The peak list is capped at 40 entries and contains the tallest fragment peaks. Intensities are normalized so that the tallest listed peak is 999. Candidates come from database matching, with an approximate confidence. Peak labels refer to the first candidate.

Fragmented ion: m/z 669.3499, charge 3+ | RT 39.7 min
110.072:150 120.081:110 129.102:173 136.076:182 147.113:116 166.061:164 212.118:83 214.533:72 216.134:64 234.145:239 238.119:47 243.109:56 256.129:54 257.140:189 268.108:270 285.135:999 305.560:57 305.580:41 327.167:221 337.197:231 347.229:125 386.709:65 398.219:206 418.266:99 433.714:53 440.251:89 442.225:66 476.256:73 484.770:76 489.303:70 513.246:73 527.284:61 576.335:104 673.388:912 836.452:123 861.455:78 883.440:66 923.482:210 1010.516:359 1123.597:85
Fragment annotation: 147.113 -> y1 +K, 234.145 -> y2 +S, 347.229 -> y3 +L, 418.266 -> y4 +A, 489.303 -> y5 +A, 576.335 -> y6 +S, 673.388 -> y7 +P, 337.197 -> y7++, 836.452 -> y8 +Y, 923.482 -> y9 +S, 1010.516 -> y10 +S, 1123.597 -> y11 +L, 861.455 -> y16++, 285.135 -> b2 +FH, 398.219 -> b3 +L, 513.246 -> b4 +D, 883.440 -> b7 +KNQ, 442.225 -> b7++, 129.102 -> y1-H2O, 216.134 -> y2-H2O, 433.714 -> b7-NH3++, 257.140 -> a2, 238.119 -> internal PSA-H2O, 243.109 -> internal NQ, 256.129 -> internal PSA, 327.167 -> internal PSAA, 440.251 -> internal PSAAL, 527.284 -> internal PSAALS, 110.072 -> imm. H, 120.081 -> imm. F, 136.076 -> imm. Y
Candidate: FHLDKNQLSSYPSAALSK
How sure: 99%
Theoretical neutral mass: 2005.0269 Da
Precursor mass error: +0.5 ppm
Cleavages seen: 14 of 17
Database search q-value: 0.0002
From protein: Chondroadherin (Chad, O55226)
Taxon: Mus musculus
Precursor neutral mass: 2005.028 Da

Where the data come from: Organism(s): Mus musculus. Sample details: treatment: pulsed SILAC heavy lysine diet. Proteolysis: trypsin. Precursor fragmentation: HCD.